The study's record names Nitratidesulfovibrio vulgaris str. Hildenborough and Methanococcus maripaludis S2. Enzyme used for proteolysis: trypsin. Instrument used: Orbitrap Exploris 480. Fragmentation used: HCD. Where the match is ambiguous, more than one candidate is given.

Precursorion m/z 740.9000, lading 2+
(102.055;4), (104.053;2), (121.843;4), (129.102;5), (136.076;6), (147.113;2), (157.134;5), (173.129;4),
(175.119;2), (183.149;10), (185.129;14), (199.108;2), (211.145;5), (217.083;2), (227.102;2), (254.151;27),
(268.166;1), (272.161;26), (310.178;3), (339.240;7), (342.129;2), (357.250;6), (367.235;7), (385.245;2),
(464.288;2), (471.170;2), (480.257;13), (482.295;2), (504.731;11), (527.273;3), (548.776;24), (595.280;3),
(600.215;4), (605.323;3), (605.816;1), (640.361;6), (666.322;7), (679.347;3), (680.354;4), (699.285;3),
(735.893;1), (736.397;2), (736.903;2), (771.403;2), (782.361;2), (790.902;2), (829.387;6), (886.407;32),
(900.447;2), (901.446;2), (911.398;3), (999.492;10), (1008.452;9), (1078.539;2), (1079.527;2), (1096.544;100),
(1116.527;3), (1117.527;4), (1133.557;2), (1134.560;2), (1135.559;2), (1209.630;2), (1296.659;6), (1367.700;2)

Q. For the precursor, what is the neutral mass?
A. M = (m/z − 1.00728) × 2 = 1479.785 Da.

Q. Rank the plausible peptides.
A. {"IASLPIGYADGFTR": "99%"}

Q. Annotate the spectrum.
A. 136.076 = Imm-Y; 157.134 = a(2); 175.119 = y(1); 183.149 = internal-LP-CO; 185.129 = b(2); 211.145 = internal-LP; 254.151 = b(3)-H2O; 268.166 = internal-PIG; 272.161 = b(3); 357.250 = a(4); 367.235 = b(4)-H2O; 385.245 = b(4); 464.288 = b(5)-H2O; 480.257 = y(4); 482.295 = b(5); 548.776 = y(10)^2; 595.280 = y(5); 605.323 = y(11)^2; 666.322 = y(6); 829.387 = y(7); 886.407 = y(8); 999.492 = y(9); 1078.539 = y(10)-H2O; 1079.527 = y(10)-NH3; 1096.544 = y(10); 1209.630 = y(11); 1296.659 = y(12); 1367.700 = y(13)
Further peaks fit a co-eluting peptide: RAPMAIMESEKIIYSEVPEDEEVYK, 4+, precursor 739.87. Ions: 147.113 = y(1); 310.178 = y(2); 527.273 = b(5); 640.361 = b(6); 771.403 = b(7); 782.361 = y(6); 900.447 = b(8); 911.398 = y(7); 1008.452 = y(8); 1116.527 = b(10)